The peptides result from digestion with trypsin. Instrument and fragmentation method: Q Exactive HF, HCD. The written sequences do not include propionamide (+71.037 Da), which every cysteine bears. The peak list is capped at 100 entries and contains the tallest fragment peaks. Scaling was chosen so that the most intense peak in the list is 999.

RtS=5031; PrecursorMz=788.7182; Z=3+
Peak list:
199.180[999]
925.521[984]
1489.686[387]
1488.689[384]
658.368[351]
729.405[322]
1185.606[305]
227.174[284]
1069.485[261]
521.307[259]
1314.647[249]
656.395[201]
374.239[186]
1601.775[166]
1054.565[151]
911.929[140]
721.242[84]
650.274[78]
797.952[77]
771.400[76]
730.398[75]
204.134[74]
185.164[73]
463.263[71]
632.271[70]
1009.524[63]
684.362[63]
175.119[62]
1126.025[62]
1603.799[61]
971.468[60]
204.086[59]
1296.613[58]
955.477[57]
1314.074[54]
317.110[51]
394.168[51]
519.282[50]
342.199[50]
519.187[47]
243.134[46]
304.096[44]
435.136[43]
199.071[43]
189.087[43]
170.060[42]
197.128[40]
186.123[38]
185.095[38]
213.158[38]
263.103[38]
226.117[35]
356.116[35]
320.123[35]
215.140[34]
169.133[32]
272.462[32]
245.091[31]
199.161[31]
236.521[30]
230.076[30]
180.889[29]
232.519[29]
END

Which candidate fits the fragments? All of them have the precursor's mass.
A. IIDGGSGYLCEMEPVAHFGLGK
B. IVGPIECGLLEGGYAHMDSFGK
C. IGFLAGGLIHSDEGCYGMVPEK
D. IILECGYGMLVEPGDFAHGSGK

Best fit: A

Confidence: 99%
Marked peaks: int. PV-CO at 169.133, y2-H2O at 186.123, int. PV at 197.128, a2 at 199.180, y2 at 204.134, b2 at 227.174, int. DGG at 230.076, int. CE at 304.096, int. DGGS at 317.110, b3 at 342.199, y4 at 374.239, int. CEM at 435.136, y9²⁺ at 463.263, y5 at 521.307, y6 at 658.368, y7 at 729.405, y9 at 925.521, y10 at 1054.565, y20²⁺ at 1069.485, y21²⁺ at 1126.025, y11 at 1185.606, y12 at 1314.647, y13 at 1488.689, y13 13C at 1489.686, y14 at 1601.775